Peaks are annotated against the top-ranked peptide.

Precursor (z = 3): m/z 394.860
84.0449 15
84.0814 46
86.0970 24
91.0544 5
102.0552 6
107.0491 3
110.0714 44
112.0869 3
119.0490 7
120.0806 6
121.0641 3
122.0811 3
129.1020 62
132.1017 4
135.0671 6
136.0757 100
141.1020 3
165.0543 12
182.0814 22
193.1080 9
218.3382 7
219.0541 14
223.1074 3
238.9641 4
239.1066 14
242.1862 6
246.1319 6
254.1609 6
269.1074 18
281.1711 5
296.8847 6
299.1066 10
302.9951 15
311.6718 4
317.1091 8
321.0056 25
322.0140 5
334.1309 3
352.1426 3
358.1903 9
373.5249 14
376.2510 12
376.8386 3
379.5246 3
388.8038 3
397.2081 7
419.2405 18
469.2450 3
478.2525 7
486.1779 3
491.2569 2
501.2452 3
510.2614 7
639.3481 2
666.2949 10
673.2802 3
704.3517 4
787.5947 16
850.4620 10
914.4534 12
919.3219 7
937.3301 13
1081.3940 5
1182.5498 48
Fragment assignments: y1 +Y (182.0814); y3 +KS (397.2081); b2 +HM (269.1074); b5 +M[Oxidation]EK (673.2802); b7 +IK (914.4534); b8^2 +S (501.2452); y7-64 (850.4620); b3-64 (352.1426); precursor-64^3 (373.5249); Imm-E-18 (84.0449); Imm-K-17 (84.0814); Imm-L/I (86.0970); Imm-E (102.0552); Imm-H (110.0714); Imm-Y (136.0757)
ID: HMM[Oxidation]EKIKSY
Estimated confidence: 80%
Lower-ranked matches: HM[Oxidation]MEKIKSY (prob. 15%)
Same sequence; the site is what is uncertain.
Source protein: Telomeric repeat-binding factor 1 (TERF1, P54274)
Protein's organism: Homo sapiens

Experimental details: Species of origin: Homo sapiens. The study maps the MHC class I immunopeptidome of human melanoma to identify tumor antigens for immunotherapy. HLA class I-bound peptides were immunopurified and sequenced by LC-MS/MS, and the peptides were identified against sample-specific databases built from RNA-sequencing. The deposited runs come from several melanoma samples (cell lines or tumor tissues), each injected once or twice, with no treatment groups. Sample details: extract: MHC class I immunoprecipitated peptides. The analysis was done without digesting the sample with a protease. Measurements were performed with orbitrap as the instrument.